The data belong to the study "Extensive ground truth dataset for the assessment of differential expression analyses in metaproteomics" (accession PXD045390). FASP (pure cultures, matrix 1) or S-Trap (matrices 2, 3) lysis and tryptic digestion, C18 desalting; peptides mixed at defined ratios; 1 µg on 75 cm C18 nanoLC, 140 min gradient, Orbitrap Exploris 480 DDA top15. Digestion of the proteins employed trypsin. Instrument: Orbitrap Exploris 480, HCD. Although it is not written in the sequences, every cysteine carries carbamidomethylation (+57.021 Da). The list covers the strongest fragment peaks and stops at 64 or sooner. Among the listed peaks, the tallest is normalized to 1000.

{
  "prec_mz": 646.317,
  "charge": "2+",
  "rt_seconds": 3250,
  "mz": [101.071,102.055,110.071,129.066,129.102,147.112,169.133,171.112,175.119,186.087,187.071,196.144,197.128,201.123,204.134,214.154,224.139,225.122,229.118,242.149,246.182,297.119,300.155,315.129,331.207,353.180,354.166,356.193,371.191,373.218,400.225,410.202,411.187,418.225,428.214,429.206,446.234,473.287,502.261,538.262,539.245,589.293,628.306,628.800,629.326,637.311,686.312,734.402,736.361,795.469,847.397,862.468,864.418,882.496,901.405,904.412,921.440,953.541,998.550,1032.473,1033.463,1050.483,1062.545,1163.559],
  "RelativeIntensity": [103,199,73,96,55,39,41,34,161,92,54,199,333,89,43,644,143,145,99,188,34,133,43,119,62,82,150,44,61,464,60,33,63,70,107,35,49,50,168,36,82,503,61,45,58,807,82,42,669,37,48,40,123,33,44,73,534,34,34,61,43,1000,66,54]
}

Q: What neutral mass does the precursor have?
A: 1290.619 Da, found by subtracting 1.00728 from the m/z and multiplying the difference by 2.

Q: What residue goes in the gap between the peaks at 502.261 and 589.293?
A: Spacing 87.032 -> serine (S), residue mass 87.032.

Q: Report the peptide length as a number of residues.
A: A total of 11 residues.

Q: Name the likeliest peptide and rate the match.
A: QIEGQFSEPTR (0.99)

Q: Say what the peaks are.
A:
y1+	175.119
y3+	373.218
y4+	502.261
y5+	589.293
y6+	736.361
y7+	864.418
y8+	921.440
y9+	1050.483
y10+	1163.559
b2+	242.149
b3+	371.191
b4+	428.214
y3-NH3+	356.193
y7-NH3+	847.397
y8-NH3+	904.412
y9-H2O+	1032.473
y9-NH3+	1033.463
b2-H2O+	224.139
b2-NH3+	225.122
b3-H2O+	353.180
b3-NH3+	354.166
b4-H2O+	410.202
b4-NH3+	411.187
b5-H2O+	538.262
b5-NH3+	539.245
b6-NH3+	686.312
b8-H2O+	901.405
a1+	101.071
a2+	214.154
parent-H2O++	637.311
GQ internal	186.087
EG internal	187.071
EGQ-H2O internal	297.119
IEG internal	300.155
EGQ internal	315.129
immonium E	102.055